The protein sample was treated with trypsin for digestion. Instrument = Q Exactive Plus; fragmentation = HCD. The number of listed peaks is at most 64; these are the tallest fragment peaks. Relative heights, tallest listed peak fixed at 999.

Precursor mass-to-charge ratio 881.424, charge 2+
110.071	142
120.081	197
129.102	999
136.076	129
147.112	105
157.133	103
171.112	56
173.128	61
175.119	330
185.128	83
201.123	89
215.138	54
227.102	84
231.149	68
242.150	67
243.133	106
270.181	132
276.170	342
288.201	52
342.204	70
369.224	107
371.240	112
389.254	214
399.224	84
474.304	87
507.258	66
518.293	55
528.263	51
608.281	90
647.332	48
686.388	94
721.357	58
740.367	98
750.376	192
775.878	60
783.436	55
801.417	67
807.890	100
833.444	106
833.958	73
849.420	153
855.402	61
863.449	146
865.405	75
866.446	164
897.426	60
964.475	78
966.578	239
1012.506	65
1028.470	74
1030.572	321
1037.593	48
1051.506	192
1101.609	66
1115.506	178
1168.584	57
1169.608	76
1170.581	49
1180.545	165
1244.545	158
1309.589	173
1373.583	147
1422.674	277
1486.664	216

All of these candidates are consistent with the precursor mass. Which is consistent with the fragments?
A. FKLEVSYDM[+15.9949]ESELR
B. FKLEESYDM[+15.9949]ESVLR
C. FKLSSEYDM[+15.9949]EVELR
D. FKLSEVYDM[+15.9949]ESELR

B, sequence FKLEESYDM[+15.9949]ESVLR. Matched b and y ion counts: 9 for A, 16 for B, 7 for C and 7 for D.

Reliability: 99%
Assigned peaks: 120.081 = F immonium; 136.076 = Y immonium; 175.119 = y1; 276.170 = b2; 288.201 = y2; 371.240 = b3-H2O; 389.254 = b3; 474.304 = y4; 518.293 = b4; 647.332 = b5; 750.376 = y6; 807.890 = y13++; 849.420 = precursor-CH4SO++; 865.405 = y7; 897.426 = b7; 964.475 = y8-CH4SO; 1028.470 = y8; 1051.506 = y9-CH4SO; 1115.506 = y9; 1180.545 = y10-CH4SO; 1244.545 = y10; 1309.589 = y11-CH4SO; 1373.583 = y11; 1422.674 = y12-CH4SO; 1486.664 = y12